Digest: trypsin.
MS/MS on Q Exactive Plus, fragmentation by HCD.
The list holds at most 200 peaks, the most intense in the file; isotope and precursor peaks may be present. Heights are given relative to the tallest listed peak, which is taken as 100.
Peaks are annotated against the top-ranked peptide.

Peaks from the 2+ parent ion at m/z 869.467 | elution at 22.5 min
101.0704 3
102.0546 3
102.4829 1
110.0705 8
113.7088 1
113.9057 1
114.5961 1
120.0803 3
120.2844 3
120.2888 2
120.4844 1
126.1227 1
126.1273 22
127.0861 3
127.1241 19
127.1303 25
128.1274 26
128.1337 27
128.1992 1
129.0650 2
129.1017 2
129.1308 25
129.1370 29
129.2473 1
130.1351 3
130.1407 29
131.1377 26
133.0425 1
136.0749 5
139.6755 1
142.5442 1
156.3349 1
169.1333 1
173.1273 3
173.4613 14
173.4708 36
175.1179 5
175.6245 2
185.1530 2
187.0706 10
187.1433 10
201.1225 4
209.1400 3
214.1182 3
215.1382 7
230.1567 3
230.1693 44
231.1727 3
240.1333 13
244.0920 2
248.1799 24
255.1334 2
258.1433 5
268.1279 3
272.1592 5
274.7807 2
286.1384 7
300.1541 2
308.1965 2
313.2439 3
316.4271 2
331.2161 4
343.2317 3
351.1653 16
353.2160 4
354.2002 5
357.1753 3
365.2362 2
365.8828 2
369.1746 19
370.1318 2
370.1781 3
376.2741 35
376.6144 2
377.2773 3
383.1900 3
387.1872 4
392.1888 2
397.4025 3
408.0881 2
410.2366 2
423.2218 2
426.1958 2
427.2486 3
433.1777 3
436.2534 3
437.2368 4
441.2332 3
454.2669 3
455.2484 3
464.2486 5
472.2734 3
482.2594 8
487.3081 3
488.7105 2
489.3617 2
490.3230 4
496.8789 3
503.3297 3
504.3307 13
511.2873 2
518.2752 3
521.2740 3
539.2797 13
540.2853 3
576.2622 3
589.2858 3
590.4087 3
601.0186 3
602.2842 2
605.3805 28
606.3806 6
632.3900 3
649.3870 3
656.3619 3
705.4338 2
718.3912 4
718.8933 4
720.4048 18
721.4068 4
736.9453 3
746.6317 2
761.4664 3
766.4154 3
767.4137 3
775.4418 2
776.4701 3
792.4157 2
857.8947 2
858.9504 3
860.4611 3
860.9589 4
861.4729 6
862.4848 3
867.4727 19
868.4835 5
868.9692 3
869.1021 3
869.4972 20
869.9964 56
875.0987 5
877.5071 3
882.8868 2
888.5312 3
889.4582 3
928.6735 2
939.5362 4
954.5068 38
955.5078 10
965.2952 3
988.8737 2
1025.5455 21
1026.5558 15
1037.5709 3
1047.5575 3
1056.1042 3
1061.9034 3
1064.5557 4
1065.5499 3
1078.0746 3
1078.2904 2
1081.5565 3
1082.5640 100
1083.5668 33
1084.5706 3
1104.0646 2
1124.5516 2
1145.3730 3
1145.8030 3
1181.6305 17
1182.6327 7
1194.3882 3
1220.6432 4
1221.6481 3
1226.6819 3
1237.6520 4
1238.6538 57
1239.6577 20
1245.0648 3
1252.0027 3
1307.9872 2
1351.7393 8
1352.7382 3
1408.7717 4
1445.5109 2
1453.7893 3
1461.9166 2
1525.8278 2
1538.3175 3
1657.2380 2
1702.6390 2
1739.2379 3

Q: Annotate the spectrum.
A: 376.27 (y1) | 504.33 (y2) | 605.38 (y3) | 720.40 (y4) | 867.47 (y5) | 954.51 (y6) | 1025.55 (y7) | 1082.56 (y8) | 1181.63 (y9) | 1238.65 (y10) | 1351.74 (y11) | 187.07 (b2) | 286.14 (b3) | 387.19 (b4) | 656.36 (b7) | 487.31 (y2-NH3) | 1064.56 (y8-H2O) | 1220.64 (y10-H2O) | 268.13 (b3-H2O) | 369.17 (b4-H2O) | 482.26 (b5-H2O) | 539.28 (b6-H2O) | 102.05 (a1) | 258.14 (a3) | 860.46 (parent-H2O^2) | 129.07 (internal GA) | 173.13 (internal VT-CO) | 187.14 (internal TL-CO) | 201.12 (internal VT) | 214.12 (internal GVG) | 215.14 (internal TL) | 272.16 (internal TLG) | 101.07 (Q immonium) | 120.08 (F immonium) | 230.17 (whole tag) | 126.12 (tag reporter) | 126.13 (tag reporter) | 127.12 (tag reporter) | 127.13 (tag reporter) | 128.13 (tag reporter) | 128.13 (tag reporter) | 129.13 (tag reporter) | 129.14 (tag reporter) | 130.14 (tag reporter) | 130.14 (tag reporter) | 131.14 (tag reporter) | 231.17 (whole tag isotope) | 370.18 (b4-H2O isotope) | 377.28 (y1 isotope) | 540.29 (b6-H2O isotope) | 606.38 (y3 isotope) | 721.41 (y4 isotope) | 860.96 (parent-H2O^2 isotope) | 868.48 (y5 isotope) | 955.51 (y6 isotope) | 1026.56 (y7 isotope) | 1065.55 (y8-H2O isotope) | 1083.57 (y8 isotope) | 1084.57 (y8 2nd isotope) | 1182.63 (y9 isotope) | 1221.65 (y10-H2O isotope) | 1239.66 (y10 isotope) | 1352.74 (y11 isotope)

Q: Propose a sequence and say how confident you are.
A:
* EGVTLGVGASFDTQK[TMT6plex] | confident

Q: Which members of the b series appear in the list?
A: b2, b3, b4 and b7.